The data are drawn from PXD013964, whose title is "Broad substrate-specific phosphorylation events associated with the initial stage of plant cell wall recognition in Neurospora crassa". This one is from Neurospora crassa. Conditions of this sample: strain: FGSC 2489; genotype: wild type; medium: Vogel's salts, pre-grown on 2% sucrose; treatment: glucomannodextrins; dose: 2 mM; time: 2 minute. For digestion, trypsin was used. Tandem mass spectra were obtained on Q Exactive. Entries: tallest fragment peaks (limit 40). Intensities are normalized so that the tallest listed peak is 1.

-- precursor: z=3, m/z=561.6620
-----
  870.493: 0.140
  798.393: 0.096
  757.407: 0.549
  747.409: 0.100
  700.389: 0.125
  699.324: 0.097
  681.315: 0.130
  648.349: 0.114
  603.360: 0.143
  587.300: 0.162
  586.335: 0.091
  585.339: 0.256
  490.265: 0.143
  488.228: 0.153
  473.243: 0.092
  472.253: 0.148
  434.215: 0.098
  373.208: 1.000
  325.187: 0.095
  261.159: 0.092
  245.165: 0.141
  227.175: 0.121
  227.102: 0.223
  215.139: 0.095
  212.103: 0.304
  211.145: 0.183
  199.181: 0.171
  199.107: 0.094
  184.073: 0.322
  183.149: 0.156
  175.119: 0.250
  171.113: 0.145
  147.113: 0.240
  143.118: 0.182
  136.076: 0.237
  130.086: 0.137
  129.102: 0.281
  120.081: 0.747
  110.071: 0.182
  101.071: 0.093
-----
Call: QTIFLPLIGLVDPEK (0.99)
Elemental formula: C80H131N17O22
Bond coverage: 9 of 14
Taxon: Neurospora crassa
Neutral mass: 1681.964 Da
Residues the ladder does not order: Q1-F4, G9-L10, P13-E14
Fragment ions:
a1	101.071
imm(F)	120.081
y1-H2O	129.102
y1-NH3	130.086
internal IG-CO	143.118
y1	147.113
internal IG	171.113
internal LP-CO	183.149
internal PE-CO	199.107
internal LI-CO	199.181
internal LP	211.145
b2-H2O	212.103
internal TI	215.139
internal PE	227.102
internal LI	227.175
internal IF	261.159
b3-H2O	325.187
y3	373.208
b4-H2O	472.253
b4-NH3	473.243
y4	488.228
b4	490.265
b5-H2O	585.339
b5-NH3	586.335
y5	587.300
b5	603.360
b6	700.389
y7	757.407
y8	870.493